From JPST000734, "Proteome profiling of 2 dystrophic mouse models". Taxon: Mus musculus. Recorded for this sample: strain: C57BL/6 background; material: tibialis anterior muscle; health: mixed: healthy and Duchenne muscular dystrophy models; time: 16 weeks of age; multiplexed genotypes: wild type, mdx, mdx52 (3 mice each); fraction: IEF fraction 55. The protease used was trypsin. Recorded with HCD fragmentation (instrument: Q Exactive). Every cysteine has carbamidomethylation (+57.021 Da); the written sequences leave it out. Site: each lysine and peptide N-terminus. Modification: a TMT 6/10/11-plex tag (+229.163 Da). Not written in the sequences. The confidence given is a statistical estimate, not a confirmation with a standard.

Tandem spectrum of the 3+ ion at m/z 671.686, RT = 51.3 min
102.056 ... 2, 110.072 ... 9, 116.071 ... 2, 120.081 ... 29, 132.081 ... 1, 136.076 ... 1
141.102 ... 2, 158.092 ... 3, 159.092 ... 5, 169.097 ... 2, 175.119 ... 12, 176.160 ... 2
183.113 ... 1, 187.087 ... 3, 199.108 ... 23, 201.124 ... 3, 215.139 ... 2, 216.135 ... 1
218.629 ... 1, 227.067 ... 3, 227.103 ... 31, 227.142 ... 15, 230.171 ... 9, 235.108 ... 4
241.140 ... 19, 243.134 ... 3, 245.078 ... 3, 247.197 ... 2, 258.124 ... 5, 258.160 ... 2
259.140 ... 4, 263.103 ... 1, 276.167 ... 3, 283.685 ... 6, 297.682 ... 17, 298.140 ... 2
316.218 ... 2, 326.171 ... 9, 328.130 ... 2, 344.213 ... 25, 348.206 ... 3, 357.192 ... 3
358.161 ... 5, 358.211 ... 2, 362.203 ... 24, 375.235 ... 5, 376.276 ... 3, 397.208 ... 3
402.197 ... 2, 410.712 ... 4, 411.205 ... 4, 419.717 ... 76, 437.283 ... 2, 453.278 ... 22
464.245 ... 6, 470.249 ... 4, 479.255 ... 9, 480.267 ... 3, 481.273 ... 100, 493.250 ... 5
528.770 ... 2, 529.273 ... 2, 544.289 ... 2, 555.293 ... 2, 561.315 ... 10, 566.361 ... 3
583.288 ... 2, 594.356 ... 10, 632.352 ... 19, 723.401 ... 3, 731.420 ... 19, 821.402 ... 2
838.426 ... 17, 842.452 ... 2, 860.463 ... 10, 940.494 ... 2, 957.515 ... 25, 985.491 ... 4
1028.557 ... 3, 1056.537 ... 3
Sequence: NHIEDFAPEVAWVTR, almost certain, 99%
Elemental formula: C89[13C]4H138N23[15N]O26 | Calculated monoisotopic mass: 2012.0319 Da | Bond coverage: 14 of 14 | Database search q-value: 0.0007 | Source protein: Bifunctional glutamate/proline--tRNA ligase (Eprs1, Q8CGC7) | Position in protein: 1092-1106 | Taxon: Mus musculus | Measured neutral mass: 2012.036 Da
Peak identities: 102.056 imm. E; 110.072 imm. H; 120.081 imm. F; 141.102 internal AP-28; 158.092 y1-17; 159.092 imm. W; 169.097 internal AP; 175.119 y1; 183.113 internal VT-18; 199.108 internal PE-28; 201.124 internal VT; 215.139 internal IE-28; 227.067 internal ED-18; 227.103 internal PE; 230.171 whole tag; 235.108 internal DF-28; 241.140 b2(2+); 243.134 internal IE; 245.078 internal ED; 258.124 internal AW; 259.140 y2-17; 263.103 internal DF; 276.167 y2; 297.682 b3(2+); 298.140 internal APE; 316.218 a1; 326.171 internal PEV; 344.213 b1; 357.192 internal VAW; 358.161 internal IED; 358.211 y3-17; 362.203 b4(2+); 375.235 y3; 397.208 internal APEV; 410.712 b5-18(2+); 411.205 b5-17(2+); 419.717 b5(2+); 453.278 a2; 464.245 b2-17; 481.273 b2; 493.250 b6(2+); 528.770 b7(2+); 529.273 b7(2+)+i; 544.289 y4-17; 561.315 y4; 566.361 a3; 583.288 internal PEVAW; 594.356 b3; 632.352 y5; 723.401 b4; 731.420 y6; 821.402 b5-17; 838.426 b5; 842.452 y7-18; 860.463 y7; 940.494 y8-17; 957.515 y8; 985.491 b6; 1028.557 y9; 1056.537 b7